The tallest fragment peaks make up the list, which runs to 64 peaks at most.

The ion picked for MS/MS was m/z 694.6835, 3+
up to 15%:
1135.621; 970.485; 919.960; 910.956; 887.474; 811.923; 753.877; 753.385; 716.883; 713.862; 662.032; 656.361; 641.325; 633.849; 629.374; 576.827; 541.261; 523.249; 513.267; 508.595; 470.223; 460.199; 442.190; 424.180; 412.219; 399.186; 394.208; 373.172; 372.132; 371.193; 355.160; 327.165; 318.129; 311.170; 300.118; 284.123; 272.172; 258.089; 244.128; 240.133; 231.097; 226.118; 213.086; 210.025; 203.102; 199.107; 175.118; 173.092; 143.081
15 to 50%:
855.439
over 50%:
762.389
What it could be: {"AATESVPC(cam)NPSPLQGELRR": "99%"}
Modified residues: carbamidomethylation on C8
Calculated monoisotopic mass: 2081.0324 Da
Share of listed intensity explained: 83%
Backbone bonds with an ion: 9 of 18
Order taken from the database: P10-R18
Marked peaks: 143.081 = b2; 173.092 = internal AT; 175.118 = y1; 203.102 = internal TE-CO; 213.086 = internal TE-H2O; 226.118 = b3-H2O; 231.097 = internal TE; 244.128 = b3; 258.089 = internal PC(cam); 300.118 = internal TES-H2O; 318.129 = internal TES; 355.160 = b4-H2O; 372.132 = internal PC(cam)N; 373.172 = b4; 442.190 = b5-H2O; 460.199 = b5; 541.261 = b6-H2O; 576.827 = y10++; 633.849 = y11++; 713.862 = y12++; 753.385 = y13-H2O++; 753.877 = y13-NH3++; 762.389 = y13++; 811.923 = y14++; 855.439 = y15++; 910.956 = y16-H2O++; 919.960 = y16++; 970.485 = y17++; 1135.621 = y10-NH3

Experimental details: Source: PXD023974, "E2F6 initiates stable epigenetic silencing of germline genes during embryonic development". The sample derives from Mus musculus. Sample details: strain: E14TG2a embryonic stem cells; material: nuclear extract; genotype: 3xHA-E2F6 expressing; treatment: anti-HA immunoprecipitation. Acquired on Q Exactive Plus.